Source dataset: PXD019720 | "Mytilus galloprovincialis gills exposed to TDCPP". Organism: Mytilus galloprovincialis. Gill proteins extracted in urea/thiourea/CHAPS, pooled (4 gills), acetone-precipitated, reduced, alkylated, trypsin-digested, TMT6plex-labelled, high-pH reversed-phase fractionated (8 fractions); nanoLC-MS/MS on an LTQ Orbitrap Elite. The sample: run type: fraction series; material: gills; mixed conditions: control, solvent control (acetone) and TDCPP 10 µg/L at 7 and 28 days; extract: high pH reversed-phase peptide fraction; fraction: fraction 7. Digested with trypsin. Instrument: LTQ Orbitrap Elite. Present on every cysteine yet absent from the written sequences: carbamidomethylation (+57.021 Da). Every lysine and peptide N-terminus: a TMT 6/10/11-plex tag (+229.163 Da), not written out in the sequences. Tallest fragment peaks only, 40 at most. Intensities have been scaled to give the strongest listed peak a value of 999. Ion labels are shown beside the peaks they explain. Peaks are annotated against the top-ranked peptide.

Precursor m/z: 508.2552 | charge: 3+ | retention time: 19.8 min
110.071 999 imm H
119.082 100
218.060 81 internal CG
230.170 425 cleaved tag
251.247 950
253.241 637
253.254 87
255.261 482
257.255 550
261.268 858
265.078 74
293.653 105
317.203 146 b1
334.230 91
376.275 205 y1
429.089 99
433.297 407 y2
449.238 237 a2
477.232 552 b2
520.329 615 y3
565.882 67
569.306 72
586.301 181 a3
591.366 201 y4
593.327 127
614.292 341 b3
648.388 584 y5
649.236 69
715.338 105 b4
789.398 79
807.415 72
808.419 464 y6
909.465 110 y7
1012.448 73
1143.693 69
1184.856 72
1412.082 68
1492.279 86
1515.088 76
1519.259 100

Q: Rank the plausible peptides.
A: SCHTCGASGK (0.99)

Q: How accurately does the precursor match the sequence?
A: Calculation gives m/z 508.2551, hence an error of +0.3 ppm.